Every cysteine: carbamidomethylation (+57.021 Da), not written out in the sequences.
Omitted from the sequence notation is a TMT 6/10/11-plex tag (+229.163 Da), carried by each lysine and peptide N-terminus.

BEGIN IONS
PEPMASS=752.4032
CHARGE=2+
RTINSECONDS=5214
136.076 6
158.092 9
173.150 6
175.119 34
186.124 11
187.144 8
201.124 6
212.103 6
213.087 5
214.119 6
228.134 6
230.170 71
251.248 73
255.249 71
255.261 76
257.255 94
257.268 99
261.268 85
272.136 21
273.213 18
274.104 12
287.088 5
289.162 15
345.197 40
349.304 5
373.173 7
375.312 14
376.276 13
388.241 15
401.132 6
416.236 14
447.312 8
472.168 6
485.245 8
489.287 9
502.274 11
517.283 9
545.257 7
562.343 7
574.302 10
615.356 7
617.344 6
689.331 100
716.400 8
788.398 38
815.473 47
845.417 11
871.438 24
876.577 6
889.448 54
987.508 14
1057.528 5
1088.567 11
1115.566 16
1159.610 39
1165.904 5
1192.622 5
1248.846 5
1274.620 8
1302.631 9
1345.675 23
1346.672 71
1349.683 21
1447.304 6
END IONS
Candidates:
1) DATGDVTINVNR (0.99)
Mods: only the fixed ones
Chemical formula: C59[13C]4H107N18[15N]O23
Monoisotopic mass: 1502.7892 Da
Precursor error: +1.8 ppm
Matched intensity: 42%
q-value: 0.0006
Protein match: Protocadherin Fat 4 (MGAL_10B050667, A0A8B6C553)
Organism: Mytilus galloprovincialis
Measured neutral mass: 1502.792 Da
Fragment annotation: {"158.092": "y1-NH3", "175.119": "y1", "230.170": "tag ion", "272.136": "y2-NH3", "274.104": "internal TGD", "289.162": "y2", "345.197": "b1", "373.173": "internal TGDV", "388.241": "a2", "416.236": "b2", "485.245": "y4-NH3", "489.287": "a3", "502.274": "y4", "517.283": "b3", "574.302": "b4", "615.356": "y5", "689.331": "b5", "716.400": "y6", "788.398": "b6", "815.473": "y7", "871.438": "b7-H2O", "889.448": "b7", "1088.567": "y10", "1159.610": "y11"}

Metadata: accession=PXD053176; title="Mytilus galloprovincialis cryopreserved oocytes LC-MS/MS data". Origin (species): Mytilus galloprovincialis. Conditions of this sample: material: oocytes; multiplexed conditions: seawater control, DMSO 1.5 M, ethylene glycol 1.5 M, each cryoprotectant with flash freezing or monitored slow freezing; fraction: 2. Proteolysis: trypsin. Spectrometer: LTQ Orbitrap Elite.